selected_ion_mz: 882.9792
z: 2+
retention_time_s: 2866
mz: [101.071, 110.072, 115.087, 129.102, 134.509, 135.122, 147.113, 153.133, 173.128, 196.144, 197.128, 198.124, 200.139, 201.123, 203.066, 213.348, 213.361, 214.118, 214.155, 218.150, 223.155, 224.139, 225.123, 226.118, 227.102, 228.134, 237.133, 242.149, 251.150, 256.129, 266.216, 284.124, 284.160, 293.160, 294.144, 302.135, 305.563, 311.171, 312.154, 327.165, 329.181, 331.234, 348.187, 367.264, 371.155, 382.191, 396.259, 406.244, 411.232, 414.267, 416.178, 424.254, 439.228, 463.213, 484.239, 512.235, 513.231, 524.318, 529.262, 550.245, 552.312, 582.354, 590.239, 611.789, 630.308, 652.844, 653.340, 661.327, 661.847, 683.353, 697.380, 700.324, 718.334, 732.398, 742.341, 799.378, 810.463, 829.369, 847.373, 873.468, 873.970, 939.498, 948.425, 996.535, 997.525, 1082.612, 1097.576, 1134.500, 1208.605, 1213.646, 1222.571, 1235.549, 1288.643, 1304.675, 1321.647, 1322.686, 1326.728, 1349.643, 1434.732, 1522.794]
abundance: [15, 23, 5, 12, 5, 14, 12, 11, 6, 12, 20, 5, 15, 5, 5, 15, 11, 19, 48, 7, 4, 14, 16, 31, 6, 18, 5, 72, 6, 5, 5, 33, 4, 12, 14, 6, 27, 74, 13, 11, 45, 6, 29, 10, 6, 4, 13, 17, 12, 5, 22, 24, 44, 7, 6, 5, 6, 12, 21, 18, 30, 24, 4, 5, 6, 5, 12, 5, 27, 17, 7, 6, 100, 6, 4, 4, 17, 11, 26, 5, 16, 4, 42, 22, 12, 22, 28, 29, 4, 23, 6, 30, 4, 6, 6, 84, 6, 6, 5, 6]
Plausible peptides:
#1 TTVHIMPDTPEVILAK, probability 99%
Modifications: none | Backbone bonds with an ion: 9 of 15 | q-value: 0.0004 | From protein: Nebulin (Neb, A0A571BF58) | Location: 2727-2742 | Measured neutral mass: 1763.944 Da | Order not shown by the fragments: T1-V3, P7-E11
Peak labels:
mz,ion
439.228,b4
552.312,b5
110.072,imm. H
1213.646,y11
1082.612,y10
683.353,b6
873.970,parent-H2O++
200.139,y2-H2O
411.232,a4
129.102,y1-H2O
524.318,a5
147.113,y1
218.150,y2
732.398,y13++
1321.647,b12
331.234,y3
1222.571,b11
1326.728,y12
611.789,b11++
661.327,b12++
1434.732,b13
201.123,y2-NH3
284.160,b3-H2O
Further peaks fit a co-eluting peptide: DSVNLTWTEPASDGGSK, 2+, precursor 882.41. Ions: b2 203.066, b3 302.135, y4 348.187, b4 416.178, y5 463.213, b5 529.262, y6 550.245, b6 630.308, y8 718.334, y9 847.373, y10 948.425, y11 1134.500, y12 1235.549

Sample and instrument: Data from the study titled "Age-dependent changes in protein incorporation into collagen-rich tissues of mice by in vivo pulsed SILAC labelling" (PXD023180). Organism(s): Mus musculus. Experimental condition: treatment: pulsed SILAC heavy lysine diet. Digestion of the proteins employed trypsin. Method used for fragmentation: HCD.